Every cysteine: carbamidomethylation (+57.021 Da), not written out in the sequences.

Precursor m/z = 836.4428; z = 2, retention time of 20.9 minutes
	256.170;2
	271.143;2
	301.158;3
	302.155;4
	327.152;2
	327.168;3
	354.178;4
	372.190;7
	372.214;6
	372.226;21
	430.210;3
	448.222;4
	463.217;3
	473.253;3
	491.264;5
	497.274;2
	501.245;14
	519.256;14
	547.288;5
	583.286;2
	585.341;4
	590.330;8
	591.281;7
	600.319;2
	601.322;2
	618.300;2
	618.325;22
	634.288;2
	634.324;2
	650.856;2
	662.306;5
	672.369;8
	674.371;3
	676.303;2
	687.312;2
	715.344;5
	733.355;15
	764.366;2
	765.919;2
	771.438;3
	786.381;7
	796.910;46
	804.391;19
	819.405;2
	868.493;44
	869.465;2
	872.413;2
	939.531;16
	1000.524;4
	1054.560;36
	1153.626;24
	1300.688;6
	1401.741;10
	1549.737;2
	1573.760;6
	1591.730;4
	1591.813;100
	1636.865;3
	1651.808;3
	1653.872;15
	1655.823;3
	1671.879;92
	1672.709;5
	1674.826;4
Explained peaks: 372.226: y4 | 585.341: y7 | 672.369: y8 | 771.438: y9 | 868.493: y10 | 939.531: y11 | 1054.560: y12 | 1153.626: y13 | 1300.688: y14 | 650.856: y14^2 | 1401.741: y15 | 271.143: b4 | 372.190: b5 | 519.256: b6 | 618.325: b7 | 733.355: b8 | 804.391: b9 | 1000.524: b11 | 354.178: b5-18 | 501.245: b6-18 | 600.319: b7-18 | 715.344: b8-18 | 786.381: b9-18 | 491.264: a6 | 590.330: a7 | 1671.879: prec | 497.274: internal-PVSGGV
Interpretation: AAGATFVDAPVSGGVPGAK
ID confidence: 99%
Mods: none
Elemental formula: C74H118N20O24
Matched intensity: 60%
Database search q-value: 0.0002
Neutral mass: 1670.871 Da
Residues the ladder does not order: A1-A4, G13-V15, P16-K19

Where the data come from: The enzyme used for digestion was trypsin. The mass spectrometer was timsTOF Pro.